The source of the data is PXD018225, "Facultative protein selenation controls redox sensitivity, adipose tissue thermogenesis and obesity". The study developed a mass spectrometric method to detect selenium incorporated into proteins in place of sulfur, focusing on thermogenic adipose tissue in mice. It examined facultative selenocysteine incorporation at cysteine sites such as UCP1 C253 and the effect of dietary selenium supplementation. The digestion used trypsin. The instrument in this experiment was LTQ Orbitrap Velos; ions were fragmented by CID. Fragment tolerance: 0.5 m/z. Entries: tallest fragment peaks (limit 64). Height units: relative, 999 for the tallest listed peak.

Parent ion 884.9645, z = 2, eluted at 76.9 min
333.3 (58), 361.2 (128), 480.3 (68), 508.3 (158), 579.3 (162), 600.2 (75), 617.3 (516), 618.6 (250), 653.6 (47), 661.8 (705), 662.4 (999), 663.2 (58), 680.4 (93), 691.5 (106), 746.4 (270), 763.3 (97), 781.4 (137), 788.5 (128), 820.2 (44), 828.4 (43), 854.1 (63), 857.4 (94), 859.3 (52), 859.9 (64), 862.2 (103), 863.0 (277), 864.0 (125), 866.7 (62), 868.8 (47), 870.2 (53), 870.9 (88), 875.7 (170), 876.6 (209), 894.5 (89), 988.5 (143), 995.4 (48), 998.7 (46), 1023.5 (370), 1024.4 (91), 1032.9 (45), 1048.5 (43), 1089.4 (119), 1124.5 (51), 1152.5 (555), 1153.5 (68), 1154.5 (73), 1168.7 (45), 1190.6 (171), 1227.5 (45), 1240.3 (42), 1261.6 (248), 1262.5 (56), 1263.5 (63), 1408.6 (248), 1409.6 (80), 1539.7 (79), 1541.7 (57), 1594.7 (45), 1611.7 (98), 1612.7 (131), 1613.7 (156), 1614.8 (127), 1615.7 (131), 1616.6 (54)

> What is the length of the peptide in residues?
Its length is 13 residues.

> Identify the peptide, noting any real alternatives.
(+229.16)-MFATTLEEPTMLR
Est. probability: 99%

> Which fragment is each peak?
ion	m/z
a1	333.3
b1	361.2
a2	480.3
b2	508.3
b3	579.3
y5-NH3	600.2
y5	617.3
b4-H2O	662.4
b4-H2O isotope	663.2
b4	680.4
y6	746.4
b5-H2O	763.3
b5	781.4
y7-H2O	857.4
precursor-H2O++	875.7
b6	894.5
y8	988.5
b7	1023.5
b7 isotope	1024.4
y9	1089.4
a8	1124.5
b8	1152.5
b8 isotope	1153.5
y10	1190.6
y11	1261.6
y11 isotope	1262.5
y12	1408.6
y12 isotope	1409.6
b12	1594.7